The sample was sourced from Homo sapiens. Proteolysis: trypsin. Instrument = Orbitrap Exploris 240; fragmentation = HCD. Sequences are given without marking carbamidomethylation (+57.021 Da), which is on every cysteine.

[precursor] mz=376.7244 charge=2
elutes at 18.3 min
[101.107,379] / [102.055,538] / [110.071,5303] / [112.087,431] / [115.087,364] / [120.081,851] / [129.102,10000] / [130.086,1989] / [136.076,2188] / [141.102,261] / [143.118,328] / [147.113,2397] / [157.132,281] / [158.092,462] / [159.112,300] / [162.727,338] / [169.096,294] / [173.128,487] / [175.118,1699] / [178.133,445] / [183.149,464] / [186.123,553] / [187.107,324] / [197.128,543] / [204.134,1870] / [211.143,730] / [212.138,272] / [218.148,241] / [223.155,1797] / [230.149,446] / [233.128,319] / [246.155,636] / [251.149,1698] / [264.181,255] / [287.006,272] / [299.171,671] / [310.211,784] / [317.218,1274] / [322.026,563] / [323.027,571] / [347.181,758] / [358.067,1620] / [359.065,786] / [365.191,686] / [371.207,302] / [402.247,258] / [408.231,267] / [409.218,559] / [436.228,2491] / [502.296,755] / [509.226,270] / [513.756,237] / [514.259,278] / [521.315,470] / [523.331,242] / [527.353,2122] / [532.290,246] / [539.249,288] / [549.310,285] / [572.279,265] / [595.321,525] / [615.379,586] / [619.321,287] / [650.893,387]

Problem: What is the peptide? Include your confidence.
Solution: {"HLNALGK": 0.99}

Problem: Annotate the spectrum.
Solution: imm K at 101.11, imm H at 110.07, y(1)-18 at 129.10, y(1)-17 at 130.09, y(1) at 147.11, y(2)-18 at 186.12, y(2)-17 at 187.11, y(2) at 204.13, a(2) at 223.16, b(2) at 251.15, int(LNA) at 299.17, y(3) at 317.22, b(3)-18 at 347.18, b(3) at 365.19, a(4) at 408.23, b(4) at 436.23, y(5) at 502.30, a(5) at 521.32, b(5)-17 at 532.29, b(5) at 549.31, y(6) at 615.38

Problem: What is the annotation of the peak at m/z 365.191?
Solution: Ion: b(3). m/z: 365.191. Corresponds to the first 3 residues (HLN), charge 1+.

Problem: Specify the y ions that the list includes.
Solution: y1, y2, y3, y5 and y6.

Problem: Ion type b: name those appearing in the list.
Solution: b2, b3, b4 and b5.

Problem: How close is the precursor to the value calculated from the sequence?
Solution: Calc. m/z 376.7243, error +0.2 ppm.